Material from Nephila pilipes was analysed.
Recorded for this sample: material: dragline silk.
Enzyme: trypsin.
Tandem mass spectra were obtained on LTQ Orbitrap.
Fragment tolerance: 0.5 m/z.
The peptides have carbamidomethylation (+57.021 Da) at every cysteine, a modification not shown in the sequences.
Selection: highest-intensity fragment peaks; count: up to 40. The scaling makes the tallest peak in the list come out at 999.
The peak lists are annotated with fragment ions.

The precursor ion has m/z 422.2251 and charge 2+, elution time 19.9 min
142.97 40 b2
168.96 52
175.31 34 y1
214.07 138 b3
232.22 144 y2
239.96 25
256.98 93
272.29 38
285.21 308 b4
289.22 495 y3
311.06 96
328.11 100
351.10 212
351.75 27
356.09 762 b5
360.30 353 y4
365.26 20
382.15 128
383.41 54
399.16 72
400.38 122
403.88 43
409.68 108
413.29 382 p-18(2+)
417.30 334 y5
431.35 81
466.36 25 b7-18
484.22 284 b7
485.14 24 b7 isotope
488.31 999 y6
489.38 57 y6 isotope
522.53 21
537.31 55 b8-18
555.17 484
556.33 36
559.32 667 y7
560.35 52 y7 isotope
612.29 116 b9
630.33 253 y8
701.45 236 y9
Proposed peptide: AAAAAAGAGGR, probability 99%
Mods: none | Elemental formula: C33H58N14O12 | Theoretical neutral mass: 842.4359 Da | Error: -0.3 ppm | Intensity explained: 76% | Bond coverage: 9 of 10 | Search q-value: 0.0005 | Protein match: Major ampullate spidroin 3C variant 1 (MaSp3C1, A0A8X6USJ2) | Neutral mass: 842.436 Da